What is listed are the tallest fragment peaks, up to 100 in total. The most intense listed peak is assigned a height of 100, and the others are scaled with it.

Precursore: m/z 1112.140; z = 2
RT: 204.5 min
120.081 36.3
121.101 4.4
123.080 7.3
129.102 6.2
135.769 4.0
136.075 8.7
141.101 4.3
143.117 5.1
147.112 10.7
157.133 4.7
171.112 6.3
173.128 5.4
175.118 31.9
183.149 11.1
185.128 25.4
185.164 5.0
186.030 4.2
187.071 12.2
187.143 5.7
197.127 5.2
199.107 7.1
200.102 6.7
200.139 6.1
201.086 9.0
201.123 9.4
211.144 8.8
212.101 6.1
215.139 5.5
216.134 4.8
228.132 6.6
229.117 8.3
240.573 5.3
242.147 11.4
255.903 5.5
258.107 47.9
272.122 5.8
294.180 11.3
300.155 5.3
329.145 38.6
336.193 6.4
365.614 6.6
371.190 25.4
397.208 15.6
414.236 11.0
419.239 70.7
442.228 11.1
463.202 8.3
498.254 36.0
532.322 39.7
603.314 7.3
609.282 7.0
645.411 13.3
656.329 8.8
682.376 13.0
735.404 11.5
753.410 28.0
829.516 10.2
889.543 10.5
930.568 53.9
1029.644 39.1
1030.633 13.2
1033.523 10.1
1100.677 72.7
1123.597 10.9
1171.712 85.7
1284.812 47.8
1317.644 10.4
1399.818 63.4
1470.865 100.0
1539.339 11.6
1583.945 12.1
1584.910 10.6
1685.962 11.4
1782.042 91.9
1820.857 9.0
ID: LAGEAPTLADLAAVTALLLPFR (confidence 99%)
Molecular formula: C103H171N25O29
Protein match: Valine--tRNA ligase (VARS1, P26640)
Taxon: Homo sapiens
Fragment annotation: y1 at 175.118, y3 at 419.239, y4 at 532.322, y5 at 645.411, y7 at 829.516, y8 at 930.568, y9 at 1029.644, y10 at 1100.677, y11 at 1171.712, y12 at 1284.812, y13 at 1399.818, y14 at 1470.865, y15 at 1583.945, y17 at 1782.042, b2 at 185.128, b3 at 242.147, b4 at 371.190, b5 at 442.228, b8 at 753.410, b12 at 1123.597, b8-H2O at 735.404, a2 at 157.133, AV-CO internal at 143.117, AV internal at 171.112, VT-CO internal at 173.128, LP-CO internal at 183.149, GE internal at 187.071, TL-CO internal at 187.143, TL-H2O internal at 197.127, PT internal at 199.107, EA internal at 201.086, VT internal at 201.123, LP internal at 211.144, TL internal at 215.139, DL internal at 229.117, AGE internal at 258.107, LAD internal at 300.155, AGEA internal at 329.145, PTLAD internal at 498.254, immonium F at 120.081

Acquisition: In terms of species, the sample is from Homo sapiens. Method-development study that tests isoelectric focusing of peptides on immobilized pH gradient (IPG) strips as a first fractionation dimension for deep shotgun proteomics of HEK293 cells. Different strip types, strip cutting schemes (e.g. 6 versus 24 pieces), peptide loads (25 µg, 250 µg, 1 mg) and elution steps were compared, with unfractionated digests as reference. Recorded for this sample: run type: fraction series; strain: HEK293; material: cells; dose: 1 mg peptide; fraction: 03. Dissociation method: HCD.